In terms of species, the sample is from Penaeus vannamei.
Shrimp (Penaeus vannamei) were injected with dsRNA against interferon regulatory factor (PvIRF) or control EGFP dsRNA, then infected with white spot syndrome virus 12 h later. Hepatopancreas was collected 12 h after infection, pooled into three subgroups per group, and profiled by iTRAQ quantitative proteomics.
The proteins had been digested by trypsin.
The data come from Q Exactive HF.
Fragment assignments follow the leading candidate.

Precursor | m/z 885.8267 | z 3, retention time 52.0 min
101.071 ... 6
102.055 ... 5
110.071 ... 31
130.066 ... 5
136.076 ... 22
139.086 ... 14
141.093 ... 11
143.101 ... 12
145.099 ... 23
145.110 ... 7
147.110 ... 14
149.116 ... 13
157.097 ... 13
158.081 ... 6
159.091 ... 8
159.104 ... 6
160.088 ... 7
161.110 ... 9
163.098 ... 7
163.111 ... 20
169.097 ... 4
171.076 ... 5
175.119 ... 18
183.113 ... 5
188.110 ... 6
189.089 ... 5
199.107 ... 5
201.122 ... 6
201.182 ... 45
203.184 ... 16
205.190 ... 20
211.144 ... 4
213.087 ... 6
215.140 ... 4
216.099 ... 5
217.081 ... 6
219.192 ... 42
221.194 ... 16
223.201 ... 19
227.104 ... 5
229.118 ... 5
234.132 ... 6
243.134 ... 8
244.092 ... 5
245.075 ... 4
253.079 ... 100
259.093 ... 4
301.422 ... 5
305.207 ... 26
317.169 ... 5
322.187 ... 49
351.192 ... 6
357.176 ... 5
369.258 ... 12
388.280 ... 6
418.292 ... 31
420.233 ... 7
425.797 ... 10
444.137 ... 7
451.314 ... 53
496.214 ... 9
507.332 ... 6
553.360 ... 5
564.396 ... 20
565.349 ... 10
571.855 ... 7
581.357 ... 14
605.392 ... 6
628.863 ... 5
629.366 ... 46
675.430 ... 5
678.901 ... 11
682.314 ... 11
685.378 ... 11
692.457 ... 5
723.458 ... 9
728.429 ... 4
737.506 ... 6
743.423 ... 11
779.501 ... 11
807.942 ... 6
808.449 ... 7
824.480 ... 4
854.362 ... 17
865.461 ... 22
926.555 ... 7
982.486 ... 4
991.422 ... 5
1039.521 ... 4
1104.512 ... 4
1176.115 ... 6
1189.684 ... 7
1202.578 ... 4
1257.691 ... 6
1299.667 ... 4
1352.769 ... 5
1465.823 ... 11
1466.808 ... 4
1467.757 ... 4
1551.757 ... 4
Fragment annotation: {"y1 +K(+304.21)": 451.31, "y2 +L": 564.40, "y3 +Q": 692.46, "y4 +S": 779.50, "y5 +F": 926.56, "y8 +EED": 1299.67, "b1 +(+304.21)-K(+304.21)": 737.51, "b1^2": 369.26, "b2^2 +I": 425.80, "b3^2 +Y": 507.33, "b4^2 +E": 571.86, "b5^2 +D": 629.37, "b6^2 +V": 678.90, "b7^2 +E": 743.42, "b8^2 +E": 807.94, "b9^2 +D": 865.46, "y3-NH3": 675.43, "immonium Q": 101.07, "immonium E": 102.06, "immonium Y": 136.08, "b8^2 iso1": 808.45}
Assignment: (+304.21)-K(+304.21)IYEDVEEDFSQLK(+304.21) [0.99]
Chemical formula: C99[13C]21H191N26[15N]3O37 | Calculated mass: 2654.4571 Da | Precursor error: +0.4 ppm | Intensity explained: 24% | Bond coverage: 13 of 13 | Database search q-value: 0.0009 | Species: Penaeus vannamei